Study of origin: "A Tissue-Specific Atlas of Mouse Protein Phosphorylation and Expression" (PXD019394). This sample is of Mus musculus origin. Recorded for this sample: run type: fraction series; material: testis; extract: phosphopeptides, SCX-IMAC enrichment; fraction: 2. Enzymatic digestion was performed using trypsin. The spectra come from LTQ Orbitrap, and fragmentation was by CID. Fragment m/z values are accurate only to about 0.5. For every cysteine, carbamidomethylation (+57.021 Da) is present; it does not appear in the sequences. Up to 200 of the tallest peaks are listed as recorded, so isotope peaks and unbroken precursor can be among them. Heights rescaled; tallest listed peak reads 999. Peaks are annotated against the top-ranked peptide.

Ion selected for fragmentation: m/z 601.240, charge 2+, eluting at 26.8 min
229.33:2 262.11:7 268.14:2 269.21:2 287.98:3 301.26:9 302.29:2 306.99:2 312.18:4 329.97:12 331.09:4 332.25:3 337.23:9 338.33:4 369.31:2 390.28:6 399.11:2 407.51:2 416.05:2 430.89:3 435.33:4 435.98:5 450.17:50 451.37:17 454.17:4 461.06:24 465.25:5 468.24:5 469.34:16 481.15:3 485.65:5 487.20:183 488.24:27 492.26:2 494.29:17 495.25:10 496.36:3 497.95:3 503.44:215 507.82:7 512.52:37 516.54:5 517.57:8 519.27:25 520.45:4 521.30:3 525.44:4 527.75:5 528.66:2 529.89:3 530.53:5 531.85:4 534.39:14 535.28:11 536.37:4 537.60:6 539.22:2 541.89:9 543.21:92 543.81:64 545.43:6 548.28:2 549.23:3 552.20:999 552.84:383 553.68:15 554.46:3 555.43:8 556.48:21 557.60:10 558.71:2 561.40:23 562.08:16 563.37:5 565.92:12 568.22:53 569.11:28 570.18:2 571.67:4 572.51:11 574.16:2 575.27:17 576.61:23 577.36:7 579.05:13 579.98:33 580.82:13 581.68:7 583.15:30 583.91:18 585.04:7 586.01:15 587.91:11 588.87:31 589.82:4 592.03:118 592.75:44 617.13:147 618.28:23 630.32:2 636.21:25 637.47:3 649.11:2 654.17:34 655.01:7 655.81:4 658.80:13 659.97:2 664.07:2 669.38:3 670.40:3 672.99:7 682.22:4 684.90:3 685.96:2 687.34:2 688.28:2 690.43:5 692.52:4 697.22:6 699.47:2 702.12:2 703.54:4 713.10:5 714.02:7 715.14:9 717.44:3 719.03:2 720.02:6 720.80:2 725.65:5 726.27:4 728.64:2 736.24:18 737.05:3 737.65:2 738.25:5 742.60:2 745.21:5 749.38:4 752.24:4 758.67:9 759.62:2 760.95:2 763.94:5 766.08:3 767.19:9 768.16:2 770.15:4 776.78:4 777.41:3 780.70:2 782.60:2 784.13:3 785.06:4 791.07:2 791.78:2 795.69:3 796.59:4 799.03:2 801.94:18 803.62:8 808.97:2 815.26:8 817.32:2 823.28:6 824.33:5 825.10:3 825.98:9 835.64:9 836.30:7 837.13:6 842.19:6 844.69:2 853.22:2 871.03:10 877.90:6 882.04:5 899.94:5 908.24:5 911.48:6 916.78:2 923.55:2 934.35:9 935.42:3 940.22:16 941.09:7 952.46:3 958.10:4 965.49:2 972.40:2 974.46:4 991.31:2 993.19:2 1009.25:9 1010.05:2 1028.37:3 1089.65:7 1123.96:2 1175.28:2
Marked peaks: y4 at 487.20, y5 +S(ph) at 654.17, y5-H3PO4 at 556.48, y5-H2O at 636.21, b4-H3PO4 at 450.17, b5-H3PO4 at 617.13, parent-H3PO4++ at 552.20, parent-H2O++ at 592.03, b4-H3PO4 isotope at 451.37, y4 isotope at 488.24, y5-H3PO4 isotope at 557.60, b5-H3PO4 isotope at 618.28, y5 isotope at 655.01
Putative IDs: {"(pyro)-QRS(ph)LS(ph)PQSR": 0.90}
Modifications: cyclisation to pyroglutamate on the N-terminus, phosphorylation on S3 and phosphorylation on S5
Formula: C42H74N16O21P2
Calculated monoisotopic mass: 1200.4690 Da
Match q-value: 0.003
Precursor neutral mass: 1200.465 Da